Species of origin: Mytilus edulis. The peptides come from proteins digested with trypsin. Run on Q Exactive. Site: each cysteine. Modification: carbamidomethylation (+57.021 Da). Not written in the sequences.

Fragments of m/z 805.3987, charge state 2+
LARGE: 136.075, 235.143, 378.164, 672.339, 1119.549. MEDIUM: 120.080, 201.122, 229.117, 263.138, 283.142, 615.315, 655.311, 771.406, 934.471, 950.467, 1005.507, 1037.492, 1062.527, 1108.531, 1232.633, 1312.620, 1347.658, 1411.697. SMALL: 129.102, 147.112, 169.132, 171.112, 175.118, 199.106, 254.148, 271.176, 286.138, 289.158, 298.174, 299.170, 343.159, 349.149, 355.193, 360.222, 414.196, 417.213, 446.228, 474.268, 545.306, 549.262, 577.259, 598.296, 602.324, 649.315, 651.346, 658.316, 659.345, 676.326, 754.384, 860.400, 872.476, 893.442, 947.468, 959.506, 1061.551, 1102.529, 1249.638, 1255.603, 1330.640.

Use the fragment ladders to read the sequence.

A neutral mass of 1608.783 Da follows from the precursor at m/z 805.3987 with charge 2+.

The y ions, taken from the C-terminus, build up from water plus a proton (19.018):
y1 175.118: +156.100 = R
y2 289.158: +114.040 = N
y? 615.315: +326.157 = residues left unassigned
y? 672.339: +57.024 = G
y? 771.406: +99.067 = V
y? 934.471: +163.065 = Y
y? 1005.507: +71.036 = A
y? 1062.527: +57.020 = G
y? 1119.549: +57.022 = G
y? 1232.633: +113.084 = L/I
y? 1347.658: +115.025 = D
The whole peptide (MH+) lies 262.13 above the last y ion, matching maybe V + Y; order not shown

b series, N-terminal residue first, counted from a proton (1.007):
b2 263.138: +262.131 = maybe V + Y; order not shown
b3 378.164: +115.026 = D
b? 676.326: +298.162 = residues left unassigned

So far the sequence reads <262.131>DLGGAYVG<326.157>NR, with masses in place of the unread parts. L = Leu or Ile.

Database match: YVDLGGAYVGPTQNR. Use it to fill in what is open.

YV accounts for the 262.131 gap (calc. 262.132).
PTQ accounts for the 326.157 gap (calc. 326.159).
Calculated mass 1608.790 Da; observed 1608.783 Da.

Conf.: 99%
Peak labels:
- imm(Y), 136.075
- int LG, 171.112
- y1, 175.118
- int PT, 199.106
- int DL-CO, 201.122
- int DL, 229.117
- a2, 235.143
- int VGP, 254.148
- b2, 263.138
- int DLG, 286.138
- y2, 289.158
- int LGGA, 299.170
- int DLGG, 343.159
- int GGAY, 349.149
- int VGPT, 355.193
- b3, 378.164
- int YVGP, 417.213
- y5-NH3, 598.296
- y5, 615.315
- y6-NH3, 655.311
- b7-H2O, 658.316
- y6, 672.339
- b7, 676.326
- y7-NH3, 754.384
- y7, 771.406
- y8, 934.471
- y9, 1005.507
- y10, 1062.527
- y11-NH3, 1102.529
- y11, 1119.549
- y12, 1232.633
- y13-NH3, 1330.640
- y13, 1347.658